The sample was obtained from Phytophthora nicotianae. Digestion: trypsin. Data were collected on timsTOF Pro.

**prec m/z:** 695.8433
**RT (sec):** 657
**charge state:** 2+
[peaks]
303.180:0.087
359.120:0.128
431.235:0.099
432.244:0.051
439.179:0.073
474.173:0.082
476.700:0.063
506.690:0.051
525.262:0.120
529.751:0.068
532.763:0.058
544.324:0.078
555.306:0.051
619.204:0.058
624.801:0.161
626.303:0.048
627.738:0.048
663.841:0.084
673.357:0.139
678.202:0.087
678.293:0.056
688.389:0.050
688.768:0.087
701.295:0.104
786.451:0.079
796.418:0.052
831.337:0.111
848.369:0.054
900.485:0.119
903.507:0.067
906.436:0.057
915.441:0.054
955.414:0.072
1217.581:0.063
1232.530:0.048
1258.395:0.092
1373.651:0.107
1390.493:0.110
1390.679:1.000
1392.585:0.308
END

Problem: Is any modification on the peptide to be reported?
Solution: Yes. On the peptide: oxidation on M5.

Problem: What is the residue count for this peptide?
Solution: 12 amino acid residues.

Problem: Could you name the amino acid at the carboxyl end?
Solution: R, that is, arginine.

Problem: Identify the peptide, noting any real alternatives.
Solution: {"AASNM[Oxidation]NLEIQQR": "almost certain"}

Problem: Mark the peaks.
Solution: 303.180 is y_2, 431.235 is y_3, 474.173 is b_5-17, 544.324 is y_4, 624.801 is y_10^2, 663.841 is prec-64^2, 673.357 is y_5, 701.295 is b_7-17, 786.451 is y_6, 900.485 is y_7, 1390.679 is prec

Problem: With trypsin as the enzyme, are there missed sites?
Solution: It has none.

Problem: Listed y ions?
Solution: y2, y3, y4, y5, y6, y7 and y10.

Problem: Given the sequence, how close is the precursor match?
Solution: The calculated value is m/z 695.8408, and the resulting error is +3.6 ppm.

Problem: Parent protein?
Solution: AP-2 complex subunit alpha (AM588_10003285, W2JM12), residues 593 to 604; number of other genes with the same peptide: 1.